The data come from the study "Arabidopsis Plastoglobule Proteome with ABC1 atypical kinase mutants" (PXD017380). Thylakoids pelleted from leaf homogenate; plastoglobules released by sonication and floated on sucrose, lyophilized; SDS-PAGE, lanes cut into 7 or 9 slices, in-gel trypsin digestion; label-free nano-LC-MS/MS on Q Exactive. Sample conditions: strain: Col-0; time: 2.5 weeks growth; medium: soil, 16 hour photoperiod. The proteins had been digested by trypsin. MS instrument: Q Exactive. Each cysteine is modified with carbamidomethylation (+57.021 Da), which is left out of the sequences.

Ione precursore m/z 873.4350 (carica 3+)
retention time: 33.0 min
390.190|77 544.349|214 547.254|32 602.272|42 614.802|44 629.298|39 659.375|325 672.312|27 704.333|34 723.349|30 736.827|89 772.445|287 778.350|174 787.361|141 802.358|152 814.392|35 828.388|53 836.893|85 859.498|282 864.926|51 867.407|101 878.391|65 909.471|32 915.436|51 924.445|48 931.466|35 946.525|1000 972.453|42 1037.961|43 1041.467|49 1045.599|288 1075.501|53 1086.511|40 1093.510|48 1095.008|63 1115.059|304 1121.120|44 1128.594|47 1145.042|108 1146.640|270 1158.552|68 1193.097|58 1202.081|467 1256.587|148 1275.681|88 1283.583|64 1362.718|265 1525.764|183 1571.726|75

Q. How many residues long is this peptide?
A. Peptide length = 24 residues.

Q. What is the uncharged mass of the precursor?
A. Result 2617.283 Da; calc: (m/z − 1.00728) × 3.

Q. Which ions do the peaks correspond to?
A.
544.349  y5
659.375  y6 +N[+0.9840]
772.445  y7 +L
859.498  y8 +S
946.525  y9 +S
1045.599  y10 +V
1146.640  y11 +T
1275.681  y12 +E
1362.718  y13 +S
1525.764  y14 +Y
1115.059  y20++
1158.552  y21++ +S
1202.081  y22++ +S
602.272  b6
802.358  b8 +AE
1093.510  b10 +KY
547.254  b10++
1256.587  b11 +Y
672.312  b12++ +S
736.827  b13++ +E
787.361  b14++ +T
836.893  b15++ +V
1037.961  b19++
1095.008  b20++ +N
1193.097  y22-H2O++
1075.501  b10-H2O
778.350  b14-H2O++
828.388  b15-NH3++

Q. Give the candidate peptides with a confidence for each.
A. SKSSPDAEKYYSETVSSLN[+0.9840]NVLAK
Estimated probability: 90%
Alternatives: SKSSPDAEKYYSETVSSLNN[+0.9840]VLAK - 10%
Positional isomers that this scan does not fully resolve.

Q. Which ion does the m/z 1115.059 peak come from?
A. The m/z 1115.059 peak is y20++, meaning the last 20 residues (PDAEKYYSETVSSLNNVLAK), charge 2+.